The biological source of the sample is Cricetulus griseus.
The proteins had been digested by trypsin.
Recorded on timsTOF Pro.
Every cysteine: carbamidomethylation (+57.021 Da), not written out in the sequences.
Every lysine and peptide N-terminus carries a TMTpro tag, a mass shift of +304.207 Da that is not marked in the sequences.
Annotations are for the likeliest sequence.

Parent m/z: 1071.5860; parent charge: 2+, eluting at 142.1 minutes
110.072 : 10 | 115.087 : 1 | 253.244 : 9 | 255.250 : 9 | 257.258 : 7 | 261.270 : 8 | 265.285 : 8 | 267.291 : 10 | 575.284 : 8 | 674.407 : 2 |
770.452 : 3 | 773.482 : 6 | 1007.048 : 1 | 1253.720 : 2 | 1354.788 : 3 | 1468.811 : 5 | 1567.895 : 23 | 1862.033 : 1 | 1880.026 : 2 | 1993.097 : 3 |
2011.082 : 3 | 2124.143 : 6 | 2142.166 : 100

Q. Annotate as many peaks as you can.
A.
ion	m/z
y5+	575.284
b4+	674.407
b5+ +V	773.482
b9+	1253.720
b10+ +T	1354.788
b11+ +N	1468.811
b12+ +V	1567.895
b15+ +PQS	1880.026
b16+ +M	2011.082
b15-H2O+	1862.033
b16-H2O+	1993.097
parent+	2142.166
imm(H)	110.072

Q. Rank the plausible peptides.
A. LQGAVPFVHTNVPQSML
Confidence: very high, 99%

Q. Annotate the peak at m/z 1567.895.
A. Ion: b12+. m/z: 1567.895. Corresponds to the first 12 residues (LQGAVPFVHTNV), charge 1+.

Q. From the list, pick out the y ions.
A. y5.

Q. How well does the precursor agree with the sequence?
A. The calculated m/z is 1071.5887, so the error is -2.5 ppm.